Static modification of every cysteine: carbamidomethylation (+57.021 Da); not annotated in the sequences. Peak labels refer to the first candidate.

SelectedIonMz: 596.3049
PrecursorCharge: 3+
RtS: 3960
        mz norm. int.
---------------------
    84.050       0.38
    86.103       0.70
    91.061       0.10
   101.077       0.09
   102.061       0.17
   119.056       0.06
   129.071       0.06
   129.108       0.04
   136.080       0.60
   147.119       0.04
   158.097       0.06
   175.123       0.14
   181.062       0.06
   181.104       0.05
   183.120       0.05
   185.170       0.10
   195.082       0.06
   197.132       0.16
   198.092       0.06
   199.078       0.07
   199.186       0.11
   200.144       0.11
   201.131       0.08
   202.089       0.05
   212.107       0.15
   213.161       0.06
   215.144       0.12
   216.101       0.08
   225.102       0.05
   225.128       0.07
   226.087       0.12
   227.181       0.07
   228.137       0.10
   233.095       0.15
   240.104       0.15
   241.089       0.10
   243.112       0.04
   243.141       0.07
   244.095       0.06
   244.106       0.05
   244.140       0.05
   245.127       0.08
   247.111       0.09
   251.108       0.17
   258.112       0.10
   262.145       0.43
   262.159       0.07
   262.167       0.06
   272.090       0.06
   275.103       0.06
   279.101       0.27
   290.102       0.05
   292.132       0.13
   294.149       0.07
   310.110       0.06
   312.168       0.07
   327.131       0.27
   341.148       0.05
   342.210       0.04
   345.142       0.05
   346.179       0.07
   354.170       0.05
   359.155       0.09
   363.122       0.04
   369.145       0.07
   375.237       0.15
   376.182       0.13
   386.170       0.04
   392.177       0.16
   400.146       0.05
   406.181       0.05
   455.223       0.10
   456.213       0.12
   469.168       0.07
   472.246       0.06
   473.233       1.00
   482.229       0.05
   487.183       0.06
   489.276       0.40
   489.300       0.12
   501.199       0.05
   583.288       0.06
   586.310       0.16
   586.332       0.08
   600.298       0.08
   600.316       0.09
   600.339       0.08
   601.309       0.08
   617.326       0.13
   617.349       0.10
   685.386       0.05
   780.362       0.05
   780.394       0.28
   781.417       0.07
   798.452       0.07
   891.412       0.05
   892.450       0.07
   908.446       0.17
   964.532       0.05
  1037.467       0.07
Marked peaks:
ion	m/z
y2 +DK	262.145
y3 +N	376.182
y4 +P	473.233
y5 +I	586.310
y6 +V	685.386
y7 +L	798.452
b2 +EL	243.141
y3-NH3	359.155
y4-H2O	455.223
y4-NH3	456.213
y7-NH3	781.417
b2-H2O	225.128
b3-H2O	354.170
b4-H2O	482.229
a2	215.144
int. SSD-H2O	272.090
int. SSD	290.102
int. PND	327.131
int. EQS	345.142
Best candidate: ELEQSSDSILVIPNDK
Chance of being right: 90%
Formula: C76H127N19O30
Cleavages seen: 7 of 15
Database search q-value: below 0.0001
From protein: Cell division protein FtsZ (ftsZ, P56097)
Position in protein: 170-185
Taxon: Helicobacter pylori
Order taken from the database: E1-L2, E3-I9, D15-K16
Likely interfering peptide: YDILNEEQYQNISR/3 at m/z 595.62, with b2 279.101, y3 375.237, b3 392.177, y4 489.276, y5 617.326, y6 780.394, y7 908.446

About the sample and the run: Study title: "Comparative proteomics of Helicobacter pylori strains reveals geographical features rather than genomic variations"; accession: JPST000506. Experimental condition: organism: Helicobacter pylori. Proteins were digested with trypsin.